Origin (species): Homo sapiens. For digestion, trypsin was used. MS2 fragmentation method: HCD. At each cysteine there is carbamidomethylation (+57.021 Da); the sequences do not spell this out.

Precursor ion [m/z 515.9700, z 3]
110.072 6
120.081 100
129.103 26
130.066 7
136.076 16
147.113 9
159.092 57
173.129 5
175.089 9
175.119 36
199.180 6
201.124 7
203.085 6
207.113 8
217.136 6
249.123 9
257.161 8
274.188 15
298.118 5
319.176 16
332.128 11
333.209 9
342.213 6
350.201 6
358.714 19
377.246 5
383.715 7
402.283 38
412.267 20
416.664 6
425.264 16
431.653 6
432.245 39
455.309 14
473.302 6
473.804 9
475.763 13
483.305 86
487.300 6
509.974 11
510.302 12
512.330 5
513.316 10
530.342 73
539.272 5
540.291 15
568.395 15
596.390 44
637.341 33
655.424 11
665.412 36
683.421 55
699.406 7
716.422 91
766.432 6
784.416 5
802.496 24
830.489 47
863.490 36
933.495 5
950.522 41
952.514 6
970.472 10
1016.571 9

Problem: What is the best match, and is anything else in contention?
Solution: RAIAALSFWQKVR [almost certain]

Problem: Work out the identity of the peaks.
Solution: 120.08 imm F | 159.09 imm W | 173.13 internal LS-CO | 175.12 y1 | 201.12 internal LS | 257.16 y2-NH3 | 274.19 y2 | 333.21 b7-H2O 2+ | 342.21 b7 2+ | 350.20 y5-NH3 2+ | 358.71 y5 2+ | 402.28 y3 | 412.27 b4 | 432.25 y6 2+ | 455.31 a5 | 475.76 y7 2+ | 483.31 b5 | 509.97 p-H2O 3+ | 510.30 p-NH3 3+ | 512.33 y4-H2O | 513.32 y4-NH3 | 530.34 y4 | 568.40 a6 | 596.39 b6 | 655.42 a7 | 665.41 b7-H2O | 683.42 b7 | 716.42 y5 | 802.50 a8 | 830.49 b8 | 863.49 y6 | 933.50 y7-NH3 | 950.52 y7 | 1016.57 b9
Looks chimeric with: MAEMIGEFPDLHR [z=3] - 203.09 b2 | 332.13 b3 | 425.26 y3 | 540.29 y4 | 637.34 y5 | 784.42 y6 | 970.47 y8